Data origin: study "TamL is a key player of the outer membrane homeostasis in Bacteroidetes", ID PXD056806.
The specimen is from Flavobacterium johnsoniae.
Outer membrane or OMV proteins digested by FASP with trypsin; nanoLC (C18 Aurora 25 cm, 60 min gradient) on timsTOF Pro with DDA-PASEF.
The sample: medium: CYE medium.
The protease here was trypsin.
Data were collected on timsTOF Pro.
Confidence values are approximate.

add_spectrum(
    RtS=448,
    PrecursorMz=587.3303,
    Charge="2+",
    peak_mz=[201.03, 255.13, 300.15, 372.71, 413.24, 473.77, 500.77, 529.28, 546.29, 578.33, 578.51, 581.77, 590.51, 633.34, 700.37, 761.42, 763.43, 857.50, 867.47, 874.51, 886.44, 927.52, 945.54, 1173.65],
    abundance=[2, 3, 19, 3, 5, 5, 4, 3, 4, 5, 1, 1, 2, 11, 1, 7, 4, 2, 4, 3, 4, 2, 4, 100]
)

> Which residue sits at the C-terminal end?
Residue: arginine (R).

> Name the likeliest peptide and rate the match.
IDALKSENKR
How sure: 0.99
Runners-up: none in contention

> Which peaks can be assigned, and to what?
y4: 546.29
y5: 633.34
y6: 761.42
y7: 874.51
y8: 945.54
b3: 300.15
b4: 413.24
y4-17: 529.28
y6-17(2+): 372.71
y8-18: 927.52
p-18(2+): 578.33
p: 1173.65

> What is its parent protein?
Uncharacterized protein (Fjoh_4288, A5FBW9), residues 44 to 53.

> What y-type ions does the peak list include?
y4, y5, y6, y7 and y8.

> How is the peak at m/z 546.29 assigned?
At m/z 546.29: y4, corresponding to the last 4 residues (ENKR), charge 1+.

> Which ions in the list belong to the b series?
b3 and b4.